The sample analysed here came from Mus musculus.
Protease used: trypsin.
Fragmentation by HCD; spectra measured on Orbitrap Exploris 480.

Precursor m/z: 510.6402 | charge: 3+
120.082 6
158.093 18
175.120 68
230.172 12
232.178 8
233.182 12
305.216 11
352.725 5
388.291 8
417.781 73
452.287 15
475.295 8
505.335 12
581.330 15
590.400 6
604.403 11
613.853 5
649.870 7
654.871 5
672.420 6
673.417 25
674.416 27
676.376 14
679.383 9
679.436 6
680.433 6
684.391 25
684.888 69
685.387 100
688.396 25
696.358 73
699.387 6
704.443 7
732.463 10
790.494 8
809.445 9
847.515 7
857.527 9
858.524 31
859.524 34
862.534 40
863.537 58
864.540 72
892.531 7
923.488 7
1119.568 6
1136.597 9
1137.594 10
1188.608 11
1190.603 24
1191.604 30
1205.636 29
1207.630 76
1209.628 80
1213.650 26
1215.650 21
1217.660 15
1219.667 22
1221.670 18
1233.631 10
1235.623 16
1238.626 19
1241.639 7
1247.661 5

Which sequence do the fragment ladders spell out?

With a charge of 3+, the precursor at m/z 510.6402 amounts to 1528.899 Da as a neutral molecule.

b-ion ladder, read starting at the N-terminus, from a single proton (1.007):
b1 452.287: +451.280 = F with the terminal +304.21
b2 581.330: +129.043 = E
b3 696.358: +115.028 = D
b4 809.445: +113.087 = L/I
b5 923.488: +114.043 = N
Step from the last b ion to MH+ less water: 588.41 = tentatively K(+304.21) + R, order unknown

Sequence with mass gaps: (+304.21)-FEDLN[588.41]. I and L are not distinguished.

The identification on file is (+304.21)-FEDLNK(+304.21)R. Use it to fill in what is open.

Gap 588.41 -> K(+304.21)R (588.403)
Peptide mass: 1528.886 Da (calculated).

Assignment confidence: secure
Labelled peaks:
120.082: Imm-F
158.093: y1-NH3
175.120: y1
305.216: tag ion
352.725: y3-NH3^2
417.781: y4^2
452.287: b1
475.295: y5^2
581.330: b2
590.400: y2-NH3
696.358: b3
704.443: y3-NH3
809.445: b4
923.488: b5